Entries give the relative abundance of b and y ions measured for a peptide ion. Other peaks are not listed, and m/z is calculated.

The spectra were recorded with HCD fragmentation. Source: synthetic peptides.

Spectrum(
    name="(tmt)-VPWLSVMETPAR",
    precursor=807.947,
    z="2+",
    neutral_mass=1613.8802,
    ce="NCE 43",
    peaks=[(1286.656, 340, "y_11"), (1189.603, 60, "y_10"), (1171.638, 20, "b_8"), (1042.596, 20, "b_7"), (1003.524, 110, "y_9"), (911.555, 30, "b_6"), (890.440, 150, "y_8"), (812.487, 70, "b_5"), (803.408, 60, "y_7"), (725.455, 50, "b_4"), (704.340, 80, "y_6"), (612.371, 90, "b_3"), (573.299, 50, "y_5"), (444.257, 410, "y_4"), (343.209, 270, "y_3"), (329.239, 999, "b_1"), (246.156, 20, "y_2"), (175.119, 370, "y_1")]
)

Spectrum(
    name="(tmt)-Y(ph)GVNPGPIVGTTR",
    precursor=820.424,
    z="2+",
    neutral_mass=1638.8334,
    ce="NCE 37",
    peaks=[(1263.634, 10, "b_10"), (1206.612, 60, "b_9"), (1167.648, 200, "y_12"), (1110.627, 60, "y_11"), (1107.544, 100, "b_8"), (1011.558, 240, "y_10"), (840.385, 40, "b_5"), (800.462, 100, "y_8"), (743.333, 999, "b_4"), (629.290, 260, "b_3"), (533.304, 140, "y_5"), (530.221, 230, "b_2"), (473.200, 250, "b_1"), (434.236, 240, "y_4"), (377.214, 60, "y_3"), (276.167, 90, "y_2"), (175.119, 280, "y_1")]
)

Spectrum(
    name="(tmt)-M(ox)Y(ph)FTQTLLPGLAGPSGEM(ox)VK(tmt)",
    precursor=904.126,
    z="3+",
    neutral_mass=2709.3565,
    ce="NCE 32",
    peaks=[(1387.745, 440, "y_12"), (1323.626, 599, "b_8"), (1233.671, 30, "y_10"), (1210.542, 190, "b_7"), (1120.587, 260, "y_9"), (1097.458, 170, "b_6"), (1049.550, 549, "y_8"), (996.410, 120, "b_5"), (992.528, 440, "y_7"), (895.476, 70, "y_6"), (868.351, 180, "b_4"), (808.444, 140, "y_5"), (767.304, 180, "b_3"), (751.422, 130, "y_4"), (750.918, 90, "y_13(2+)"), (694.376, 999, "y_12(2+)"), (622.380, 150, "y_3"), (620.235, 40, "b_2"), (617.339, 50, "y_10(2+)"), (560.797, 90, "y_9(2+)"), (525.279, 350, "y_8(2+)"), (496.768, 500, "y_7(2+)"), (475.344, 180, "y_2"), (377.206, 30, "b_1"), (376.276, 470, "y_1")]
)

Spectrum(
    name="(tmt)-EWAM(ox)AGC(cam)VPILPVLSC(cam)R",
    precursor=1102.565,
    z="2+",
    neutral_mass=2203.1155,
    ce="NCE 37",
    peaks=[(1782.948, 40, "b_14"), (1441.765, 150, "y_13"), (1370.728, 210, "y_12"), (1360.659, 20, "b_10"), (1313.707, 70, "y_11"), (1153.676, 120, "y_10"), (1150.522, 120, "b_8"), (1054.608, 809, "y_9"), (1051.454, 130, "b_7"), (957.555, 40, "y_8"), (891.423, 50, "b_6"), (844.471, 260, "y_7"), (834.402, 70, "b_5"), (763.365, 120, "b_4"), (731.387, 659, "y_6"), (634.334, 30, "y_5"), (616.329, 679, "b_3"), (545.292, 599, "b_2"), (535.266, 120, "y_4"), (422.182, 120, "y_3"), (359.213, 999, "b_1"), (335.150, 60, "y_2"), (175.119, 180, "y_1")]
)

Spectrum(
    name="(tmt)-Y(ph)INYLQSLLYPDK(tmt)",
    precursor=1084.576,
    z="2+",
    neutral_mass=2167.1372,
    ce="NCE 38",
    peaks=[(1580.796, 40, "b_10"), (1417.733, 100, "b_9"), (1305.762, 30, "y_9"), (1304.649, 40, "b_8"), (1192.677, 70, "y_8"), (1191.565, 50, "b_7"), (1104.533, 190, "b_6"), (1064.619, 80, "y_7"), (976.474, 250, "b_5"), (864.503, 80, "y_5"), (863.390, 280, "b_4"), (751.419, 400, "y_4"), (700.327, 290, "b_3"), (588.355, 999, "y_3"), (586.284, 140, "b_2"), (491.303, 50, "y_2"), (473.200, 360, "b_1"), (376.276, 769, "y_1")]
)